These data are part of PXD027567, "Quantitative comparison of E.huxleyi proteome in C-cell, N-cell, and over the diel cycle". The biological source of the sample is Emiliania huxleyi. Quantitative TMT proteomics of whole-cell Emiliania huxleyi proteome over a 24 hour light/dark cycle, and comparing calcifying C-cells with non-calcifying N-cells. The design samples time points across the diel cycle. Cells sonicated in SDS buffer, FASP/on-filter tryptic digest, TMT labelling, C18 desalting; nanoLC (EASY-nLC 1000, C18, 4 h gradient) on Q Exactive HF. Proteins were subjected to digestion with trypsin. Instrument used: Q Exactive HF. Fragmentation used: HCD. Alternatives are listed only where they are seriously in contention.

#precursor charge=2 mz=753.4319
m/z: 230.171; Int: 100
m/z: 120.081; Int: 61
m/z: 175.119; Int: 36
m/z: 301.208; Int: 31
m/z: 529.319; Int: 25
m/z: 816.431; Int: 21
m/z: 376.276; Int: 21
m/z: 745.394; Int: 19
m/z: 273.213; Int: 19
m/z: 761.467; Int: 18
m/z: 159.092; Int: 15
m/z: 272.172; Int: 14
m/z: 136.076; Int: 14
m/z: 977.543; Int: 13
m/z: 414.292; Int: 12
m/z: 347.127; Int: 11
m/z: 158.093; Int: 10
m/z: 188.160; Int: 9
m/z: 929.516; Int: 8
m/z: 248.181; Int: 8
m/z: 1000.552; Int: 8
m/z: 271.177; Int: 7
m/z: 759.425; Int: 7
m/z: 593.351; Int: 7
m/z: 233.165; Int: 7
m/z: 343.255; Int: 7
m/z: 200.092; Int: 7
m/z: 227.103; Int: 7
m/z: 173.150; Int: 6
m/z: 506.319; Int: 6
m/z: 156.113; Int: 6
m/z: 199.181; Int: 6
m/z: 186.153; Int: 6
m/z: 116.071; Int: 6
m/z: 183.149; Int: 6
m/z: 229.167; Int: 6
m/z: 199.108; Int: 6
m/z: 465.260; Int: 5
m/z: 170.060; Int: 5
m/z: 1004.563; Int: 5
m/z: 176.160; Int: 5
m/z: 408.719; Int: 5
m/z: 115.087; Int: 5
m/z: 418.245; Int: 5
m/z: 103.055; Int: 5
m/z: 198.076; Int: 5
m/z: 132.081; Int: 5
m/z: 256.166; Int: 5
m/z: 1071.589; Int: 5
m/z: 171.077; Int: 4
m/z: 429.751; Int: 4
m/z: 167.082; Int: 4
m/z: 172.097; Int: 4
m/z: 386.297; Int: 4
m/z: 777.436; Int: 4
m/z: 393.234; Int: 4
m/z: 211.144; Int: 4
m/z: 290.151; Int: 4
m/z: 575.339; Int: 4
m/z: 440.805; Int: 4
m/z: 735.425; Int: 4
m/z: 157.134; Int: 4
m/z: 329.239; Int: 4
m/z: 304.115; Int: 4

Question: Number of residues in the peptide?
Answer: The peptide is 12 residues long.

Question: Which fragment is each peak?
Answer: 175.119 y1, 761.467 y7, 977.543 y9, 301.208 b1, 414.292 b2, 529.319 b3, 745.394 b5, 816.431 b6, 929.516 b7, 1000.552 b8, 1071.589 b9, 158.093 y1-NH3, 271.177 y2-NH3, 418.245 y3-NH3, 429.751 y8-H2O^2, 273.213 a1, 386.297 a2, 256.166 internal-ALA, 290.151 internal-AAF, 120.081 immonium F, 230.171 tag ion

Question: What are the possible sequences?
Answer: [TMT6plex]-ALDTDALAAFLR (99%)